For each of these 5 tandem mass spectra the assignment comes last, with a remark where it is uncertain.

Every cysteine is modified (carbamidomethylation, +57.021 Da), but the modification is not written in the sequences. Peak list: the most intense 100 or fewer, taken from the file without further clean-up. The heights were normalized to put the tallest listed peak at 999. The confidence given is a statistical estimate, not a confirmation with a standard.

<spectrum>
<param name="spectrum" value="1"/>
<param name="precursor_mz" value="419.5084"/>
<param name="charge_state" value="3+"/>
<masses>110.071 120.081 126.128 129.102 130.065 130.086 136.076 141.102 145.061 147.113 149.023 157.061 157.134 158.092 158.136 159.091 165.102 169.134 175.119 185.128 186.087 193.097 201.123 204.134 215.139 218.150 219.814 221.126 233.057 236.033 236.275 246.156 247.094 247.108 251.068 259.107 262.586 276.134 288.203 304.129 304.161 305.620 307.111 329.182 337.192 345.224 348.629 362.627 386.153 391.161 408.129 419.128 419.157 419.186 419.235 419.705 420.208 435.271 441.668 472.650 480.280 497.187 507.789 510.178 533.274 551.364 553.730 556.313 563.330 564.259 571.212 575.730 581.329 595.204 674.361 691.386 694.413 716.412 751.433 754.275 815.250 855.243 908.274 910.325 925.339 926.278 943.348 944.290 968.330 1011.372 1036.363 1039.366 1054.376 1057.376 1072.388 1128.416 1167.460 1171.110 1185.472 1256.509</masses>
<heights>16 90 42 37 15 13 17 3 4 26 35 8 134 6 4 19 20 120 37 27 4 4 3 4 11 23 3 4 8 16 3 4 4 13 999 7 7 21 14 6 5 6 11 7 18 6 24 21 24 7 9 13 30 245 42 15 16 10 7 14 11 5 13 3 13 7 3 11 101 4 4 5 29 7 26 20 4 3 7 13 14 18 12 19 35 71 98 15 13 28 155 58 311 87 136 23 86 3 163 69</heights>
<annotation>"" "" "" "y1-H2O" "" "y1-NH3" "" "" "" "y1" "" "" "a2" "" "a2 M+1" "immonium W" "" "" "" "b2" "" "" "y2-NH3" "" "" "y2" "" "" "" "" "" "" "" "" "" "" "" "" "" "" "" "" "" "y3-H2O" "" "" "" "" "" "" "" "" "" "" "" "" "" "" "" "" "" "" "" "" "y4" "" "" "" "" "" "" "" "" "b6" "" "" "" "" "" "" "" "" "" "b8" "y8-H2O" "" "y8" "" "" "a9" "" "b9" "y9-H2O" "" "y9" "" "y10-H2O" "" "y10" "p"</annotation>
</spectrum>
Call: ALEGDAEWEAK plus a calcium ion in place of two protons (+37.947 Da), site not determined (0.90)

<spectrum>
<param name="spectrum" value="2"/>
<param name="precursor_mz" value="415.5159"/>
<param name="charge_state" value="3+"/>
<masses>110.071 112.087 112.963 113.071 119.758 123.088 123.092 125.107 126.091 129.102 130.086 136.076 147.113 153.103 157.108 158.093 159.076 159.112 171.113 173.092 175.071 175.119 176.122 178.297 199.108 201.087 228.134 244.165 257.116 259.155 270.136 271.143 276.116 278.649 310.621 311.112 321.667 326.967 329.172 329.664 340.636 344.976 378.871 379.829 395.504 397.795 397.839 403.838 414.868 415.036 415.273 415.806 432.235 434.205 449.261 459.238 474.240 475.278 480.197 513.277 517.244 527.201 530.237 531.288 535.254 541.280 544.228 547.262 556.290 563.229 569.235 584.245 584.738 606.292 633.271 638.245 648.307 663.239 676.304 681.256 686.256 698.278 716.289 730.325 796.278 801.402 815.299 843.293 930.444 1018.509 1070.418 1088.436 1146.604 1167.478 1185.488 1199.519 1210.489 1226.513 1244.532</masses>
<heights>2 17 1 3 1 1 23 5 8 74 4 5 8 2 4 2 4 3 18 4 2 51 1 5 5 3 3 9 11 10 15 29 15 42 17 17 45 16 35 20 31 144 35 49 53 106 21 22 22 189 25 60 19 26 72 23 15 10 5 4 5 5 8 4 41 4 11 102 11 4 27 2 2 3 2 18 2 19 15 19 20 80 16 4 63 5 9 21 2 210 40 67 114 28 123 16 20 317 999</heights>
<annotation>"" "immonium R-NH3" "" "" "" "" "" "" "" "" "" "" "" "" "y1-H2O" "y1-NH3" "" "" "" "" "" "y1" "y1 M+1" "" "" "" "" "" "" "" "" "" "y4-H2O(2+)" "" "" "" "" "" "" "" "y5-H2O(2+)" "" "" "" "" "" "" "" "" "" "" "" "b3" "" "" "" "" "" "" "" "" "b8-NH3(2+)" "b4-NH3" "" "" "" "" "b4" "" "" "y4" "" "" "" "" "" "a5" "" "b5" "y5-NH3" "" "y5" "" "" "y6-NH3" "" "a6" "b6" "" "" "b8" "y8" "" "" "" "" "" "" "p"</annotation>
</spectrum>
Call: RFQDEEVQR with a calcium ion in place of two protons (+37.947 Da) (unlocalised) (0.90)

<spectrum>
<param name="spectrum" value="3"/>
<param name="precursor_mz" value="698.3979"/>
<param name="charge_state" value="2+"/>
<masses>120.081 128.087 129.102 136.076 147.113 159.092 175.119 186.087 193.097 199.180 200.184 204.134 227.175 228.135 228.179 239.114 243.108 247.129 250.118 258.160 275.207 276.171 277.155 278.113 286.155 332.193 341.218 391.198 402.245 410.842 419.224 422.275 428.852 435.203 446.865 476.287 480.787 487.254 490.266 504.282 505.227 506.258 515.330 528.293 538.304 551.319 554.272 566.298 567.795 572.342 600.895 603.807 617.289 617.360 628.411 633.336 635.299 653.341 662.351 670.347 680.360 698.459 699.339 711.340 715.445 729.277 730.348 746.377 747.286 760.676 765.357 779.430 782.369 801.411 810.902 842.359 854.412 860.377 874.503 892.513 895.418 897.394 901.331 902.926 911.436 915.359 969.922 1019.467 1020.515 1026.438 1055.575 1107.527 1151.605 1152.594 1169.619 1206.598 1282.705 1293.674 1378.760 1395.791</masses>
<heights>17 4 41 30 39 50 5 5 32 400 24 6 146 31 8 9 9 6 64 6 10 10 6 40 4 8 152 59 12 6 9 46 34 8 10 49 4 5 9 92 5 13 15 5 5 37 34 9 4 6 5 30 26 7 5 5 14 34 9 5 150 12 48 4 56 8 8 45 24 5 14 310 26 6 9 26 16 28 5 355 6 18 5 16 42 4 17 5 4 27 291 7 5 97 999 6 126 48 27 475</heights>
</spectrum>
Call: not identified

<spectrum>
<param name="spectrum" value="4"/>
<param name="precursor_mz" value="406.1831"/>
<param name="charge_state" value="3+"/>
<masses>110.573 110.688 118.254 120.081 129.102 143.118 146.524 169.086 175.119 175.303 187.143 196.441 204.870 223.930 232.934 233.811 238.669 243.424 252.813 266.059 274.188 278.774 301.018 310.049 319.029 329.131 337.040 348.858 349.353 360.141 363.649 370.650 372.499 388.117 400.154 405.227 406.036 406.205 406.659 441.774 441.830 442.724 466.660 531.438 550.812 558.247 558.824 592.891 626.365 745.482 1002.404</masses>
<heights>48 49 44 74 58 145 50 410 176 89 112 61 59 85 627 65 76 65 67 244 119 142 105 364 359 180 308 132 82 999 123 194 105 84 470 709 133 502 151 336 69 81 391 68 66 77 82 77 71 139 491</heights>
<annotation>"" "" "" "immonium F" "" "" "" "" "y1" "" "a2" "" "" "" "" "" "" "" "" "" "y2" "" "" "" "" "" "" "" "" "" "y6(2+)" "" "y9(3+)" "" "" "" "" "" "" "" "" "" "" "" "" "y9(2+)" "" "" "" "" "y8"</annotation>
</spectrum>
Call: TLFEPGEMVR, carrying a calcium ion in place of two protons (+37.947 Da) at an undetermined site (0.40)

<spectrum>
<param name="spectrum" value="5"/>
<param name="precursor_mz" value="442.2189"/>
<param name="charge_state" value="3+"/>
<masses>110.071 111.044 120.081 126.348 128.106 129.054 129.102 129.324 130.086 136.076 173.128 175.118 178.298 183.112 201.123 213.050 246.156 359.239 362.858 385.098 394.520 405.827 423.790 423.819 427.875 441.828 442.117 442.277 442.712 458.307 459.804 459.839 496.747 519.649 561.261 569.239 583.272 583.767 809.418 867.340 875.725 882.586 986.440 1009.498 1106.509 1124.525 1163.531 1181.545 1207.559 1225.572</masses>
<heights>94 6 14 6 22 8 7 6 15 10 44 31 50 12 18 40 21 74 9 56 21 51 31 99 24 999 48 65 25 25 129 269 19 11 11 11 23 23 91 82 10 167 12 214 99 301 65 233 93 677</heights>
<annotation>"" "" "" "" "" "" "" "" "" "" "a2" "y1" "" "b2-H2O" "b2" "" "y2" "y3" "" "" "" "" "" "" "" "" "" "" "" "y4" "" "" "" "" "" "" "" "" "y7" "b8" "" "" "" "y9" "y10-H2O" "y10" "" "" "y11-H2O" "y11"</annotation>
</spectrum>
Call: VTDAEIAEVLAR with a calcium ion in place of two protons (+37.947 Da) (unlocalised) (0.90)

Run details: Digest: trypsin. Run on Orbitrap Fusion Lumos. Multiply charged fragments may be listed at their singly charged m/z, since the data were charge-deconvoluted.